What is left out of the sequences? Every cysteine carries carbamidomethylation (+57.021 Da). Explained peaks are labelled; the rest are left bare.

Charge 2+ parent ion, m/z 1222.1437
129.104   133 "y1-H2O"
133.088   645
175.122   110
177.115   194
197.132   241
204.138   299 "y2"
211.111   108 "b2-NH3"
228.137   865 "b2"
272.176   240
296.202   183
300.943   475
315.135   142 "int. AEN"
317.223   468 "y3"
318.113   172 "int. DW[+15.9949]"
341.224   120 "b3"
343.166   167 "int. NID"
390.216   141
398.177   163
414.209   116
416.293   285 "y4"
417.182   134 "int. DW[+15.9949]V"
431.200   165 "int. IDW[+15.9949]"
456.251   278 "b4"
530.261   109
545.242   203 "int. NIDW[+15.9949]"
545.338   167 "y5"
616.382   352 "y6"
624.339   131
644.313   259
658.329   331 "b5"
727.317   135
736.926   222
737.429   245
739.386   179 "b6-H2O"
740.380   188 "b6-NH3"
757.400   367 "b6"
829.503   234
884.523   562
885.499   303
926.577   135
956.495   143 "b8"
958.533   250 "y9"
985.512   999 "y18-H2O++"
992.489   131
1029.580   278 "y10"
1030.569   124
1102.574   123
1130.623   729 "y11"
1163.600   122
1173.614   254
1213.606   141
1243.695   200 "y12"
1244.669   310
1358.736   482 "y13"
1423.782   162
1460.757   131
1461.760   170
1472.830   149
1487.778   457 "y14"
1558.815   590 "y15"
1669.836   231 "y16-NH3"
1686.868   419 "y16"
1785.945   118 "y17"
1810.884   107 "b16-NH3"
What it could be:
* INIDW[+15.9949]VQAEDITAENVAEVLGK (confidence 0.90)
PTMs: oxidation on W5
Monoisotopic mass: 2442.2278 Da
Explained intensity: 60%
Cleavages seen: 17 of 21
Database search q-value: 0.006
From protein: CTP synthase (pyrG, A0A1D2JY35)
Protein positions: 324-345
Organism: Brochothrix thermosphacta
Observed mass: 2442.273 Da
Stretches of unproven order: I1-N2, E14-V16, G21-K22

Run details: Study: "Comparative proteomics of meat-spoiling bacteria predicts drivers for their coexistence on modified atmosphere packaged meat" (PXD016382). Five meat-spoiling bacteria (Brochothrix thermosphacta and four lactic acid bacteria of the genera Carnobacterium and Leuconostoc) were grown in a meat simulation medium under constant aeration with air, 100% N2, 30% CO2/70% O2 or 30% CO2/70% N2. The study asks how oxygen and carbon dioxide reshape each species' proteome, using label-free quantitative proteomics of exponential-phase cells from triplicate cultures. Sample details: material: bacterial cells; medium: meat simulation medium; time: exponential growth phase. Protein cleavage by trypsin. MS/MS on Q Exactive HF-X, fragmentation by HCD.